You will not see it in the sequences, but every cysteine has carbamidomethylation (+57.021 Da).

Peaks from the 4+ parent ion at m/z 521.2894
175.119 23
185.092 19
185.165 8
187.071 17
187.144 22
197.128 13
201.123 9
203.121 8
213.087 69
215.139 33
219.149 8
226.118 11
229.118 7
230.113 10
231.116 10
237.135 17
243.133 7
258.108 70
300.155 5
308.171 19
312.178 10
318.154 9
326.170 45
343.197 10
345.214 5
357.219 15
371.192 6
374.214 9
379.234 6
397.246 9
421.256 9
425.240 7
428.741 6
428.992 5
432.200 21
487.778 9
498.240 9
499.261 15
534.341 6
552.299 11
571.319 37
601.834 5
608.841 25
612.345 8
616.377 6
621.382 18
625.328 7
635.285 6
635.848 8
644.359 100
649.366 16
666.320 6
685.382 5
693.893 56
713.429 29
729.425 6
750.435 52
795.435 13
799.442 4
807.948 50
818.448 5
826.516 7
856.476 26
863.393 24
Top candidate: AGEIPDLVALERTGTGKGAAR 0.99
PTMs: none; Chemical formula: C88H152N28O30; Cleavages seen: 12 of 20; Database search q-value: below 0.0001; Taxon: Ruegeria pomeroyi; Observed mass: 2081.128 Da
Fragment assignments: 644.36 y13++ | 258.11 b3+ | 213.09 int. PD | 693.89 y14++ | 750.44 y15++ | 807.95 y16++ | 326.17 int. IPD | 571.32 y17+++ | 215.14 int. EI-CO | 856.48 y17++ | 608.84 y12++ | 175.12 y1+ | 185.09 int. PD-CO | 187.07 int. GE | 552.30 y11++ | 343.20 a4+ | 230.11 a3+ | 487.78 y10++ | 374.21 y4+ | 201.12 int. DL-CO | 635.85 y13-NH3++ | 243.13 int. EI | 425.24 int. PDLV | 229.12 int. DL | 371.19 b4+ | 300.16 int. GEI | 685.38 y14-NH3++ | 818.45 y9+ | 799.44 y16-NH3++

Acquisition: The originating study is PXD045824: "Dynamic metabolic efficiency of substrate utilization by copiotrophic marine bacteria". The study covers Alteromonas macleodii and Ruegeria pomeroyi DSS-3. Protein extracts, tryptic digest; trap and C18 Reprosil-Gold nanoLC column, 190 min formic acid/acetonitrile gradient; Orbitrap Fusion, orbitrap MS1 at 240000 resolution, data-dependent ion-trap MS/MS, label-free. Conditions of this sample: strain: DSS-3; material: cells; medium: glucose + acetate. The protease used was trypsin. Measurements were performed with Orbitrap Fusion as the instrument.